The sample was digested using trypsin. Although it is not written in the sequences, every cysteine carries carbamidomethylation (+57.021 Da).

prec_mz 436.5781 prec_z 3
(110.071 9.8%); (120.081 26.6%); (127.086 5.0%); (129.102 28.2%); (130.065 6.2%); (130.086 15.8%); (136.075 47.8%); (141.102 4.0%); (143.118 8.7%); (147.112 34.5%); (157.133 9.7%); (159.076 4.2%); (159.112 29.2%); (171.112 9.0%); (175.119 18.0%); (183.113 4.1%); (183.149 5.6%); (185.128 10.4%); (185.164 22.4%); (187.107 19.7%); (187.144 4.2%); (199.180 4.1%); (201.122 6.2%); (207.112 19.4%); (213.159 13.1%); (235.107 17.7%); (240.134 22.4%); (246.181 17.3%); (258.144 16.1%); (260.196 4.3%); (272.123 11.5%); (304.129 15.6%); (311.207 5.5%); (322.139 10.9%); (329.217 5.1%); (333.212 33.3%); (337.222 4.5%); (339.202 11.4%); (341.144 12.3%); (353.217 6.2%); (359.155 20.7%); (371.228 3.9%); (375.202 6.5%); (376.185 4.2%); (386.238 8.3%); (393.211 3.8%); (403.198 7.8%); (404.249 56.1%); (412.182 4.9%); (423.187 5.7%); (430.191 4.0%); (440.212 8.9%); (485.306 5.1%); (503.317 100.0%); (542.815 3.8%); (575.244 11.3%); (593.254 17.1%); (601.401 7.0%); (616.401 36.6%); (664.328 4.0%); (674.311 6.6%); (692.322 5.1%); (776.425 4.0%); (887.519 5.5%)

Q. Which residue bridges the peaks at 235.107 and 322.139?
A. The gap equals 87.032 and corresponds to serine (S), which has a residue mass of 87.032.

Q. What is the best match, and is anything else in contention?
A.
1. YASVGDVIVASVK (prob. 99%)

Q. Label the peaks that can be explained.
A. y1 (147.112), y2 (246.181), y3 (333.212), y4 (404.249), y5 (503.317), y6 (616.401), y9 (887.519), b2 (235.107), b3 (322.139), b6 (593.254), b7 (692.322), y1-H2O (129.102), y1-NH3 (130.086), y4-H2O (386.238), y5-H2O (485.306), b3-H2O (304.129), b4-H2O (403.198), b6-H2O (575.244), b7-H2O (674.311), a2 (207.112), a7 (664.328), internal VA-CO (143.118), internal AS (159.076), internal SV-CO (159.112), internal VA (171.112), internal VI-CO (185.164), internal SV (187.107), internal VI (213.159), internal ASV-H2O (240.134), internal ASV (258.144), internal VGD (272.123), internal SVGD (359.155), internal IVAS (371.228), imm Y (136.075)

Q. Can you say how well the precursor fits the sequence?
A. The theoretical value, m/z 436.5784, yields a relative error of -0.6 ppm.

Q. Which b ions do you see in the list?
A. b2, b3, b6 and b7.